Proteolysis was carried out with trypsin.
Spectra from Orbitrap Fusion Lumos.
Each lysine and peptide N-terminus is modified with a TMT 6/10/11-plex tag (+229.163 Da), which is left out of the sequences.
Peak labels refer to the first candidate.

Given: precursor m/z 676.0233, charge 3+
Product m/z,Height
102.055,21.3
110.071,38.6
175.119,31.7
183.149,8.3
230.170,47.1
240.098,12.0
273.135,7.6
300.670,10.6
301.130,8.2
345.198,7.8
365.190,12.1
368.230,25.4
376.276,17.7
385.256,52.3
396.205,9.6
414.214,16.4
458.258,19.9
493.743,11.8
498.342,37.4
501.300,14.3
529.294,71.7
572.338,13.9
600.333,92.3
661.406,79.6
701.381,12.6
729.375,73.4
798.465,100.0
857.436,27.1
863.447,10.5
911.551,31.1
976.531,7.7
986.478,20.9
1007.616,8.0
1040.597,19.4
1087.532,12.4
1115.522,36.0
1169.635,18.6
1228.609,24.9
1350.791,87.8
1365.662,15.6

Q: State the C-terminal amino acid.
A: Residue: arginine (R).

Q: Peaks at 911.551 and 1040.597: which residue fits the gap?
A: A residue mass of 129.043, that of glutamate (E), matches the observed gap of 129.046.

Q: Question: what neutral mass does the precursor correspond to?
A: By the relation M = (m/z − 1.00728) × 3, M is 2025.048 Da.

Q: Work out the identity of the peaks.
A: 798.465 -> y6+; 600.333 -> b6+; 661.406 -> y5+; 729.375 -> b7+; 529.294 -> b5+; 385.256 -> y3+; 230.170 -> intact tag; 110.071 -> H immonium; 498.342 -> y4+; 1115.522 -> b10+; 175.119 -> y1+; 911.551 -> y7+; 857.436 -> b8+; 368.230 -> y3-NH3+; 1228.609 -> b11+; 102.055 -> E immonium; 986.478 -> b9+; 458.258 -> b4+; 1040.597 -> y8+; 1169.635 -> y9+; 414.214 -> LHY internal; 1365.662 -> b12+; 501.300 -> a5+; 572.338 -> a6+; 701.381 -> a7+; 1087.532 -> a10+; 301.130 -> HY internal; 273.135 -> HY-CO internal

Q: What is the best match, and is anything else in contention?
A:
1. GGGGAAEQEELHYIPIR, probability 99%

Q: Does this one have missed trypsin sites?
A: No missed cleavages.

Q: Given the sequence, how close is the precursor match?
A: We calculate m/z 676.0234, so the error is -0.1 ppm.

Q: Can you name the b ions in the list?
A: b4, b5, b6, b7, b8, b9, b10, b11 and b12.